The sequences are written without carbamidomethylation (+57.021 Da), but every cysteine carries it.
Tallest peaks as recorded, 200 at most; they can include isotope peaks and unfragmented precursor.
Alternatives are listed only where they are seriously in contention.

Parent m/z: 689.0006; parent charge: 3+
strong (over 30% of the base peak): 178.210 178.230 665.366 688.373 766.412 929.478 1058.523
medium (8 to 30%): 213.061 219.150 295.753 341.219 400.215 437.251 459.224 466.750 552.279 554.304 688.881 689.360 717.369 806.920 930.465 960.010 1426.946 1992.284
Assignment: GTDYQLSK(+114.04)EYTLDVYR
Est. probability: 90%
Lower-ranked matches: none close
Modifications: a diglycine remnant of ubiquitin on K8
Elemental formula: C91H137N23O32
Precursor error: -0.0 ppm
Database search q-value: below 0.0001
From protein: Tyrosine--tRNA ligase, cytoplasmic (YARS1, P54577)
Protein's organism: Homo sapiens
Observed mass: 2063.980 Da
Order not shown by the fragments: G1-K8, V14-R16
Fragment ions:
m/z 437.251: y3
m/z 552.279: y4
m/z 665.366: y5
m/z 766.412: y6
m/z 929.478: y7
m/z 1058.523: y8
m/z 459.224: internal SK(+114.04)E

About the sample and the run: Sample source (organism): Homo sapiens. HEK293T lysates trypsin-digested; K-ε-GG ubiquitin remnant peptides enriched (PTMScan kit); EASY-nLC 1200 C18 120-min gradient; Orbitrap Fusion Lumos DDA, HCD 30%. Recorded for this sample: strain: HEK293T; material: cells; genotype: mysterin ATPase mutant (K2426A/K2775A) overexpression; extract: K-ε-GG ubiquitin remnant peptide enrichment. The sample was digested using trypsin. The spectra come from Orbitrap Fusion Lumos, and fragmentation was by HCD.